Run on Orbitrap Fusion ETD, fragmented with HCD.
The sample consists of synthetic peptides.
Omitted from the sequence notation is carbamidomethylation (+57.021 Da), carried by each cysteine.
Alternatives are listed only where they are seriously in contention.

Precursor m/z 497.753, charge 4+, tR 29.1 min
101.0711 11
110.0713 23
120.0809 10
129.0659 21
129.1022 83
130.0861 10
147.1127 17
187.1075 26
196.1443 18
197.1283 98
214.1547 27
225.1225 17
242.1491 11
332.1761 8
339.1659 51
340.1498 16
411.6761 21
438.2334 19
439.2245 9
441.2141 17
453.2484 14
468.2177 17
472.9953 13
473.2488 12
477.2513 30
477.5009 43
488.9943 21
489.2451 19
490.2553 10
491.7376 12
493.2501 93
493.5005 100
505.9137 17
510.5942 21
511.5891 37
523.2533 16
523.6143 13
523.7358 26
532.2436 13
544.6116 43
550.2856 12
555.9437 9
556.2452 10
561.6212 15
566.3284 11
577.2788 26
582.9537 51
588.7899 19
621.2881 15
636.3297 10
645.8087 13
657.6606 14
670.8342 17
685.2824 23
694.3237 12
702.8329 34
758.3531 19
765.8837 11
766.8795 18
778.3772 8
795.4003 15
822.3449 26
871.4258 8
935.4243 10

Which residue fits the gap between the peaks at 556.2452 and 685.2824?
The gap equals 129.0372 and corresponds to glutamate (E), which has a residue mass of 129.0426.

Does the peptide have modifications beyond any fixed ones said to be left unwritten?
Yes, specifically oxidation on M15.

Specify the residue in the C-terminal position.
Lysine (K)

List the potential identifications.
QIDVKNNLQIHEDFM(+15.99)K
Probability: 0.99
Lower-ranked matches: n/a

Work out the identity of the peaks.
a1 101.0711; imm H 110.0713; imm F 120.0809; y1-H2O 129.1022; y1-NH3 130.0861; y1 147.1127; a2 214.1547; b2-NH3 225.1225; b2 242.1491; b3-H2O 339.1659; b3-NH3 340.1498; y6 2+ 411.6761; b4-H2O 438.2334; y3 441.2141; y7 2+ 468.2177; p-H2O 4+ 493.2501; p-NH3 4+ 493.5005; y12 3+ 511.5891; y8-NH3 2+ 523.7358; y8 2+ 532.2436; y13 3+ 544.6116; y4 556.2452; b5-H2O 566.3284; y14 3+ 582.9537; y9 2+ 588.7899; y5-CH4SO 621.2881; y10 2+ 645.8087; y11-CH4SO 2+ 670.8342; y5 685.2824; y11-NH3 2+ 694.3237; y11 2+ 702.8329; y6-CH4SO 758.3531; b13-NH3 2+ 765.8837; y12 2+ 766.8795; b7-NH3 795.4003; y6 822.3449; y7-CH4SO 871.4258; y7 935.4243

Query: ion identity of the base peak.
What appears at m/z 493.5005 is p-NH3 4+, namely the whole peptide after loss of ammonia.

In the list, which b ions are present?
b2.

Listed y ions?
y1, y3, y4, y5, y6, y7, y8, y9, y10, y11, y12, y13 and y14.